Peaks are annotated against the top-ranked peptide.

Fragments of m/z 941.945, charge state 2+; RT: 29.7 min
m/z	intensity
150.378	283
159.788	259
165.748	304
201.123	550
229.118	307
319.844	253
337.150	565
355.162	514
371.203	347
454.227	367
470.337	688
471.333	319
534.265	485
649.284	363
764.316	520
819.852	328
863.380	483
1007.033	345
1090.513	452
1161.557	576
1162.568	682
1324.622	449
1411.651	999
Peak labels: [(371.203, "y3 +HSK"), (534.265, "y4 +Y"), (649.284, "y5 +D"), (764.316, "y6 +D"), (863.380, "y7 +V"), (1090.513, "y9 +NI"), (1161.557, "y10 +A"), (1324.622, "y11 +Y"), (1411.651, "y12 +S"), (229.118, "b2 +EV"), (355.162, "b4-H2O"), (454.227, "b5-H2O"), (201.123, "a2"), (1162.568, "y10 M+1")]
First choice: EVGSVSYANIVDDYHSK
How sure: confident, 99%
PTMs: none | Chemical formula: C82H123N21O30 | Backbone bonds with an ion: 10 of 16 | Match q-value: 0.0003

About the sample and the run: Conditions of this sample: organism: Plasmodium falciparum. Digestion protease: trypsin. Ion dissociation was performed by HCD.